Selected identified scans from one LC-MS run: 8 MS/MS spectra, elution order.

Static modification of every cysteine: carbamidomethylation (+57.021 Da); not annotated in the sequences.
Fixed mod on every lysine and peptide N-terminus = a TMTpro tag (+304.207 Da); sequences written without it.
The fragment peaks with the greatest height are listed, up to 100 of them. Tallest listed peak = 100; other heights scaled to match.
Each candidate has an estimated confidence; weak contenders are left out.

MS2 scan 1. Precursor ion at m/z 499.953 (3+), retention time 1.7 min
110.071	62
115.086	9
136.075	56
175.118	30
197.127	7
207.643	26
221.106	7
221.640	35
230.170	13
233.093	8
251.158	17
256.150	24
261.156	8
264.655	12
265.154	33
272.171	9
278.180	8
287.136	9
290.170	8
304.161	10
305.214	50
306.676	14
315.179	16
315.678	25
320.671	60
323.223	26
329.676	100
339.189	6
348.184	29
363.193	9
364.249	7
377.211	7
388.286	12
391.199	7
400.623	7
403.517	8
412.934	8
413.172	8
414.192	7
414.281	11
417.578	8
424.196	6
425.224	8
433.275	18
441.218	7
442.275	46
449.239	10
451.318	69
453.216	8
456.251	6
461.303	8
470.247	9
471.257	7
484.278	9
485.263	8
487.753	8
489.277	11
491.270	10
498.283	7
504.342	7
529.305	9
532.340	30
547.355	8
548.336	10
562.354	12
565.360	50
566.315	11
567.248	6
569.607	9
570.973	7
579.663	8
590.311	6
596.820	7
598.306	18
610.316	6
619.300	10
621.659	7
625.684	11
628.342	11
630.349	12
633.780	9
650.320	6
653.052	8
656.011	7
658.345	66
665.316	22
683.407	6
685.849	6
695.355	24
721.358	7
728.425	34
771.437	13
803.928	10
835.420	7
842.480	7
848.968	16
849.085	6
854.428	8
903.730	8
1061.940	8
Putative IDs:
1. AGVISAPQSHAR | 0.99
Modified residues: only the fixed ones | Calculated mass: 1496.8384 Da | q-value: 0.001 | Organism: Homo sapiens
Identified fragments: 110.071: immonium H, 175.118: y1, 305.214: intact tag, 348.184: y6²⁺, 433.275: b2, 453.216: y4-NH3, 470.247: y4, 504.342: a3, 532.340: b3, 598.306: y5, 695.355: y6, 835.420: y8-H2O

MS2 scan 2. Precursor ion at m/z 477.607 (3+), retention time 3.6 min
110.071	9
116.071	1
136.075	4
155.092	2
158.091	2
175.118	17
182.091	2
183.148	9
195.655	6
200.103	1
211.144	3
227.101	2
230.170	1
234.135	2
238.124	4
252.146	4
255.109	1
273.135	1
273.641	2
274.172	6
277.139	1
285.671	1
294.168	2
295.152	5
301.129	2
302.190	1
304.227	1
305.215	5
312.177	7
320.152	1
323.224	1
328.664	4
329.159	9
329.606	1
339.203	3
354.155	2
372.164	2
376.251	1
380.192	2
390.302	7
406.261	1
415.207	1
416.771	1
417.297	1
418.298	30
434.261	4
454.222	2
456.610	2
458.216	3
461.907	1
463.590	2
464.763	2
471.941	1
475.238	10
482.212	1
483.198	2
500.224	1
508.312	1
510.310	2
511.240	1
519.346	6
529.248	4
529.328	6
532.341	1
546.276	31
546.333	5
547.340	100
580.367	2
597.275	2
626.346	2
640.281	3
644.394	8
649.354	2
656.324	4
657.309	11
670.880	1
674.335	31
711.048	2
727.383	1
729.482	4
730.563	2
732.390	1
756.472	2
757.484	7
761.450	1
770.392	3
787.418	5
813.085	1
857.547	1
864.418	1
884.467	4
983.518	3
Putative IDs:
1. LEPLQAYHR | 0.99
Modified residues: only the fixed ones | Calculated mass: 1429.8002 Da | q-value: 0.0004 | Organism: Homo sapiens
Identified fragments: 110.071: immonium H, 136.075: immonium Y, 158.091: y1-NH3, 175.118: y1, 183.148: int PL-CO, 200.103: int QA, 211.144: int PL, 227.101: int EP, 238.124: y3²⁺, 273.135: int YH-CO, 273.641: y4²⁺, 294.168: y2-H2O, 295.152: y2-NH3, 301.129: int YH, 305.215: intact tag, 312.177: y2, 329.159: y5-NH3²⁺, 339.203: int PLQ, 372.164: int AYH, 390.302: a1, 418.298: b1, 458.216: y3-NH3, 475.238: y3, 500.224: int QAYH, 519.346: a2, 529.248: y4-NH3, 529.328: b2-H2O, 546.276: y4, 547.340: b2, 644.394: b3, 657.309: y5-NH3, 674.335: y5, 729.482: a4, 757.484: b4, 770.392: y6-NH3, 787.418: y6, 884.467: y7

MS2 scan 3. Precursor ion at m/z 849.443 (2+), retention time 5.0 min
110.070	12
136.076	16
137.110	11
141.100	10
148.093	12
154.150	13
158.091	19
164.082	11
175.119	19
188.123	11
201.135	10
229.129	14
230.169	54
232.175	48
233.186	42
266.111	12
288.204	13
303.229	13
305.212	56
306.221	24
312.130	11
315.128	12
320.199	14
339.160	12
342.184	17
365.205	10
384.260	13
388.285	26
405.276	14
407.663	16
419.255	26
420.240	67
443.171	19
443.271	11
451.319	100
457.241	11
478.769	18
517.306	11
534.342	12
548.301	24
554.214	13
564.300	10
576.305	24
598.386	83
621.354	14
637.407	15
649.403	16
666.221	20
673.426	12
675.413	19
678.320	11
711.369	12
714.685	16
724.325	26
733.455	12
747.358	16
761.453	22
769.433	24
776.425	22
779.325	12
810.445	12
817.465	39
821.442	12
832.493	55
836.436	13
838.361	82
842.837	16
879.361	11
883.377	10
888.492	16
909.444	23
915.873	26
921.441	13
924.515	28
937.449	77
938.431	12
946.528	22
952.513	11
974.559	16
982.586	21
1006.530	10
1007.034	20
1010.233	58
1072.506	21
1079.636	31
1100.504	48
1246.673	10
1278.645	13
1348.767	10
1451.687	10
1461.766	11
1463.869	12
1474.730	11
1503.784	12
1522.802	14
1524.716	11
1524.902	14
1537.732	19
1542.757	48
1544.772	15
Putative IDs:
1. DGSCNVYFK | 0.99
Modified residues: only the fixed ones | Calculated mass: 1696.8740 Da | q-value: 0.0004 | Organism: Homo sapiens
Identified fragments: 136.076: immonium Y, 305.212: intact tag, 420.240: b1, 451.319: y1, 564.300: b3, 598.386: y2, 724.325: b4, 761.453: y3, 838.361: b5, 909.444: a6, 937.449: b6, 974.559: y5, 1072.506: a7, 1100.504: b7, 1278.645: y8

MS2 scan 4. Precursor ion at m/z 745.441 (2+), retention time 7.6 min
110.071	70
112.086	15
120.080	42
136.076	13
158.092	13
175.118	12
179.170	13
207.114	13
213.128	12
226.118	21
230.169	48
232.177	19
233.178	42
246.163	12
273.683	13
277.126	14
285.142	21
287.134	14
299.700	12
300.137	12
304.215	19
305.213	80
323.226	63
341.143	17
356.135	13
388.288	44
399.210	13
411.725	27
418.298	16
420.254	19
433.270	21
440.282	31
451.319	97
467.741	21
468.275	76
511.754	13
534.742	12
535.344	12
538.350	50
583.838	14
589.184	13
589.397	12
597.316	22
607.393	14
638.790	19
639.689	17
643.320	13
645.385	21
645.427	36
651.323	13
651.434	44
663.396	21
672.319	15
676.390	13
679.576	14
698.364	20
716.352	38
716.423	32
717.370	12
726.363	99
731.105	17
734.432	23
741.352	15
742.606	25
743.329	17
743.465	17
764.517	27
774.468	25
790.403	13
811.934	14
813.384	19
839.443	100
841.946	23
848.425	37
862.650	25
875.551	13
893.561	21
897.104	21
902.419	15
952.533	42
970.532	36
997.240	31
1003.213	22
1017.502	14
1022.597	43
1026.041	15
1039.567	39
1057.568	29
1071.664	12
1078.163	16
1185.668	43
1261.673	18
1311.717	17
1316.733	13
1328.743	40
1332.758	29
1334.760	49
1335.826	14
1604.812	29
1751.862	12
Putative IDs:
1. YEELLSK | 0.99
Modified residues: only the fixed ones | Calculated mass: 1488.8685 Da | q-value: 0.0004 | Organism: Homo sapiens
Identified fragments: 136.076: immonium Y, 305.213: intact tag, 440.282: a1, 451.319: y1, 468.275: b1, 538.350: y2, 597.316: b2, 651.434: y3, 698.364: a3, 726.363: b3, 764.517: y4, 839.443: b4, 875.551: y5-H2O, 893.561: y5, 952.533: b5, 1022.597: y6, 1039.567: b6

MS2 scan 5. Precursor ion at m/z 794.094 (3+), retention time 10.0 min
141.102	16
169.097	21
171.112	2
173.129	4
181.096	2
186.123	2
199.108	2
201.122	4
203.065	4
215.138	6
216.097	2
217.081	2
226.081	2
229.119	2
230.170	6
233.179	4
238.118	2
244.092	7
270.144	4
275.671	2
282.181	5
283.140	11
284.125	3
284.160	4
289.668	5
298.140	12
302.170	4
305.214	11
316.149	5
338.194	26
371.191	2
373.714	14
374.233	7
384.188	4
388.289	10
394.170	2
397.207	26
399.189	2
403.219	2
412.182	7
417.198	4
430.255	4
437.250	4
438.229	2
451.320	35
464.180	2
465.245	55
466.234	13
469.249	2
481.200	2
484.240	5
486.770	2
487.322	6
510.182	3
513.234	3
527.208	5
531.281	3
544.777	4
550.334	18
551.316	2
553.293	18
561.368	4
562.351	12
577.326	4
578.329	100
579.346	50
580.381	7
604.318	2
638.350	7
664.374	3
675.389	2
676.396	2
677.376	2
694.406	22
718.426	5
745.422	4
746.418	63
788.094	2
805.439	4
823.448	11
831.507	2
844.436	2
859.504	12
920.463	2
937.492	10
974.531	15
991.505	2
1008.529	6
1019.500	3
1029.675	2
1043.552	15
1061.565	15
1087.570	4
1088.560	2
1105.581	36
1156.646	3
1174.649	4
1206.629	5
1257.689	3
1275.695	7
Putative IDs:
1. CIPALDSLTPANEDQK | 0.99
Modified residues: only the fixed ones | Calculated mass: 2379.2601 Da | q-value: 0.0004 | Organism: Homo sapiens
Identified fragments: 141.102: int PA-CO, 169.097: int PA, 171.112: int TP-CO, 173.129: int SL-CO, 181.096: int TP-H2O, 199.108: int TP, 201.122: int SL, 203.065: int DS, 215.138: int LT, 216.097: int NE-CO, 226.081: int NE-H2O, 229.119: int LD, 244.092: int NE, 270.144: int TPA, 282.181: int IPA, 283.140: int PAN, 284.160: int SLT-H2O, 298.140: int LDS-H2O, 302.170: int SLT, 305.214: intact tag, 316.149: int LDS, 384.188: int TPAN, 397.207: int PALD, 403.219: y4-H2O²⁺, 412.182: int PANE, 417.198: int DSLT, 437.250: a1, 451.320: y1, 465.245: b1, 469.249: y5²⁺, 484.240: int PALDS, 527.208: int PANED, 544.777: y7-NH3²⁺, 550.334: a2, 553.293: y7²⁺, 561.368: y2-H2O, 562.351: y2-NH3, 578.329: b2, 675.389: b3, 676.396: y3-H2O, 677.376: y3-NH3, 694.406: y3, 718.426: a4, 746.418: b4, 788.094: parent-H2O³⁺, 805.439: y4-H2O, 823.448: y4, 831.507: a5, 859.504: b5, 920.463: y5-NH3, 937.492: y5, 974.531: b6, 991.505: y6-NH3, 1008.529: y6, 1043.552: b7-H2O, 1061.565: b7, 1087.570: y7-H2O, 1088.560: y7-NH3, 1105.581: y7, 1156.646: b8-H2O, 1174.649: b8, 1206.629: y8, 1257.689: b9-H2O, 1275.695: b9

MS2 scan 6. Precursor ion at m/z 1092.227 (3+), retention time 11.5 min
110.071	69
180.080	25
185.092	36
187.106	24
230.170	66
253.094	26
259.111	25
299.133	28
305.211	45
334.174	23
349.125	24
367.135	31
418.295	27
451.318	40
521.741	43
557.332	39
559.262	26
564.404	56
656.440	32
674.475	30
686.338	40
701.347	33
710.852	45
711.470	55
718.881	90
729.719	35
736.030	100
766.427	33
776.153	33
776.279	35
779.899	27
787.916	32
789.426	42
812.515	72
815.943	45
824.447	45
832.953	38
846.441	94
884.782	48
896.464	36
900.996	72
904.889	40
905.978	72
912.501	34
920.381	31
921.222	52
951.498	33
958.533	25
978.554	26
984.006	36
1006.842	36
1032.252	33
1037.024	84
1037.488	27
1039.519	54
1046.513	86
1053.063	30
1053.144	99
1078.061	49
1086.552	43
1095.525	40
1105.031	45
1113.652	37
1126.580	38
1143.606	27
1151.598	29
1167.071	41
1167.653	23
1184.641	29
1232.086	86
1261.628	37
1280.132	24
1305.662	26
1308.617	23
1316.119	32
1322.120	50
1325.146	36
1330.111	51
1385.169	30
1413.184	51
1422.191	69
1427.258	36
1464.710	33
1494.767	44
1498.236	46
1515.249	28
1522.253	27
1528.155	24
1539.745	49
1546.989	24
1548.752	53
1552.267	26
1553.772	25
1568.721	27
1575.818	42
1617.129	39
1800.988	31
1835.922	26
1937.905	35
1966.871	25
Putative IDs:
1. LVRPEVDVM(+15.99)CTAFHDNEETFLK | 0.90
Modified residues: oxidation on M9 | Calculated mass: 3273.6659 Da | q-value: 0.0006 | Organism: Homo sapiens
Identified fragments: 110.071: immonium H, 305.211: intact tag, 367.135: int HDN, 418.295: b1, 451.318: y1, 557.332: b7²⁺, 564.404: y2, 656.440: b3-NH3, 711.470: y3, 812.515: y4, 846.441: b12²⁺, 1037.024: b15-H2O²⁺, 1037.488: b15-NH3²⁺, 1086.552: parent-NH3³⁺, 1113.652: b7, 1184.641: y7, 1232.086: b18²⁺

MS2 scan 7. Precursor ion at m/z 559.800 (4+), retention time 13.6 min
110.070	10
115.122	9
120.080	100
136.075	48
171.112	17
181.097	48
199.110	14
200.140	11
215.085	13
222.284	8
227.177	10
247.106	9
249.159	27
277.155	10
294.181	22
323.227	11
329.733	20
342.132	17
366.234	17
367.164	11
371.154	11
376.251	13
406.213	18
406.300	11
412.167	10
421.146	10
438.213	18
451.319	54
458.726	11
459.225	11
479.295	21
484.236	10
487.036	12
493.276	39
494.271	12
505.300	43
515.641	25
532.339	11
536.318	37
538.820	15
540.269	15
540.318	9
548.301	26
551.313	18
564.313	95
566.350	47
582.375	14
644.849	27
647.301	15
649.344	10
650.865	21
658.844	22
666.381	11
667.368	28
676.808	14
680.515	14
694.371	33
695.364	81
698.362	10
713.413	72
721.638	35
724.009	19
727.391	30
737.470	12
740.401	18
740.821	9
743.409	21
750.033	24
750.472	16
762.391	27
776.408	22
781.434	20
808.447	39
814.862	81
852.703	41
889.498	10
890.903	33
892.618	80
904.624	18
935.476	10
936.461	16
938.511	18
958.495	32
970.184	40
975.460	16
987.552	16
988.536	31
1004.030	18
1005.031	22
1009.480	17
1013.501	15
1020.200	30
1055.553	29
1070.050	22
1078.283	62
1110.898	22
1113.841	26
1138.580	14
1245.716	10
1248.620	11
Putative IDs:
1. MGAPESGLAEYLFDK | 0.90
Modified residues: only the fixed ones | Calculated mass: 2235.1743 Da | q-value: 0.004 | Organism: Homo sapiens
Identified fragments: 120.080: immonium F, 136.075: immonium Y, 371.154: int PESG, 451.319: y1, 493.276: b2, 536.318: a3, 564.313: b3, 566.350: y2, 713.413: y3

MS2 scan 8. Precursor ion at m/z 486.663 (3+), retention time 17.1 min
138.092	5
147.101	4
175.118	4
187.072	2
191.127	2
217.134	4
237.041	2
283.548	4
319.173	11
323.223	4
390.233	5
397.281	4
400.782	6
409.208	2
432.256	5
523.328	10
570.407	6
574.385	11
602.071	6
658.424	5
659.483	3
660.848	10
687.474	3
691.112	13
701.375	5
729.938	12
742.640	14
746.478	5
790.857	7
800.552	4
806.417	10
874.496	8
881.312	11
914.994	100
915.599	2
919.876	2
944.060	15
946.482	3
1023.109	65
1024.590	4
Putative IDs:
1. VLGLLLLLGSR | 0.90
Modified residues: only the fixed ones | Calculated mass: 1456.9666 Da | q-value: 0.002 | Organism: Homo sapiens
Identified fragments: 175.118: y1, 319.173: y3, 432.256: y4, 574.385: b3, 658.424: y6, 687.474: b4, 800.552: b5

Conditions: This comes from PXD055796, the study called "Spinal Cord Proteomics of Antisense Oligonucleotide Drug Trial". Sample from Homo sapiens. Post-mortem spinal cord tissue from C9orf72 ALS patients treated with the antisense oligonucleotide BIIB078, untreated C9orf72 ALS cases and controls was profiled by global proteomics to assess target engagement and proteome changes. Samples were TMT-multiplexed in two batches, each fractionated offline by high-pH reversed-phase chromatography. Digestion protease: trypsin. Acquired on Orbitrap Astral with HCD.